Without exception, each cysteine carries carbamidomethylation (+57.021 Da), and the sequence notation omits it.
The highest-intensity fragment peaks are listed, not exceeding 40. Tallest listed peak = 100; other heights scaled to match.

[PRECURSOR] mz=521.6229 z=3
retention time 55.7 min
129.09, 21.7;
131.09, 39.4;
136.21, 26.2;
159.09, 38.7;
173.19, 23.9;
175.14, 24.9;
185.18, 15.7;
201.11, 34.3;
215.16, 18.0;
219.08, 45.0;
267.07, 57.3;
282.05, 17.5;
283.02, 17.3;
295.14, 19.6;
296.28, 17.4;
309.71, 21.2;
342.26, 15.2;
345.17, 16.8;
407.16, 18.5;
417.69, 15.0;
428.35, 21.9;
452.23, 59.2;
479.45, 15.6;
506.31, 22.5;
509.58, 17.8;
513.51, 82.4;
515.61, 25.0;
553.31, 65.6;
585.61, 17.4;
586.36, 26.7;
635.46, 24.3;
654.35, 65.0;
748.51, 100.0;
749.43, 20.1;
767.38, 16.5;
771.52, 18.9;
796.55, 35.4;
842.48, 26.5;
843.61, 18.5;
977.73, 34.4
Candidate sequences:
* SAADKIPLLTTGYGR (confidence 99%)
Molecular formula: C69H115N19O22 | Bonds covered: 9 of 14 | Observed mass: 1561.847 Da | Order not shown by the fragments: S1-A2, A3-D4, K5-I6, G12-G14
Matched peaks: {"a2": 131.09, "imm(Y)": 136.21, "b2": 159.09, "b4^2": 173.19, "y1": 175.14, "y2-NH3": 215.16, "b7^2": 342.26, "b4": 345.17, "y11^3": 407.16, "y4": 452.23, "prec-H2O^3": 515.61, "y5": 553.31, "b6": 586.36, "y6": 654.35, "y7": 767.38, "b8": 796.55, "y9": 977.73}

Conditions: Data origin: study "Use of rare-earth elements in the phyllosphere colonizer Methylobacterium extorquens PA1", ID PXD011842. The sample derives from Methylorubrum extorquens PA1. Sample conditions: strain: PA1; material: bacterial cells; setting: in planta (Arabidopsis thaliana phyllosphere). For digestion, trypsin was used. Instrument and fragmentation method: Orbitrap Fusion, HCD. Fragment masses are of low resolution, good to about 0.5 m/z.